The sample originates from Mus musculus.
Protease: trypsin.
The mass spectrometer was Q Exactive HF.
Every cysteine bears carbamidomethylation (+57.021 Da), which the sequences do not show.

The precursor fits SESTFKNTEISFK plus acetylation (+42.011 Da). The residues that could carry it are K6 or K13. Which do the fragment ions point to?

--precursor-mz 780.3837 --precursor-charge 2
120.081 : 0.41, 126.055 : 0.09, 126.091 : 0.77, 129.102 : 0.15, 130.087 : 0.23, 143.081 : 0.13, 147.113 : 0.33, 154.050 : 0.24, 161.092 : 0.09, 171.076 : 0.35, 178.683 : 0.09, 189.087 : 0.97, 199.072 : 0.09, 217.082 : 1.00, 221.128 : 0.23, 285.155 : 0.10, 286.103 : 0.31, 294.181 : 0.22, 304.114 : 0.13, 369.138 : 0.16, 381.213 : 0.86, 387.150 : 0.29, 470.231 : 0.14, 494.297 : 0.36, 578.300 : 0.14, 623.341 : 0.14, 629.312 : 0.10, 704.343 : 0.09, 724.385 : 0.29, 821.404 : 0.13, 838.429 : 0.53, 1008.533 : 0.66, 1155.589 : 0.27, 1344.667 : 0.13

With the modification at K6, the peptide reads SESTFK[+42.0106]NTEISFK. Ion evidence (y3+ at 381.213, y4+ at 494.297 and y7+ at 838.429) fits K6, not K13.

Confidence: 0.99
Interpreted peaks: y1+ +K 147.113, y2+ +F 294.181, y3+ +S 381.213, y4+ +I 494.297, y5+ +E 623.341, y6+ +T 724.385, y7+ +N 838.429, y8+ +K[+42.0106] 1008.533, y9++ +F 578.300, b2+ +SE 217.082, b3+ +S 304.114, y1-H2O+ 129.102, y1-NH3+ 130.087, y7-NH3+ 821.404, b2-H2O+ 199.072, b3-H2O+ 286.103, b4-H2O+ 387.150, a2+ 189.087, K[+42.0106]N internal 285.155, imm F 120.081, imm K(ac)-NH3 126.091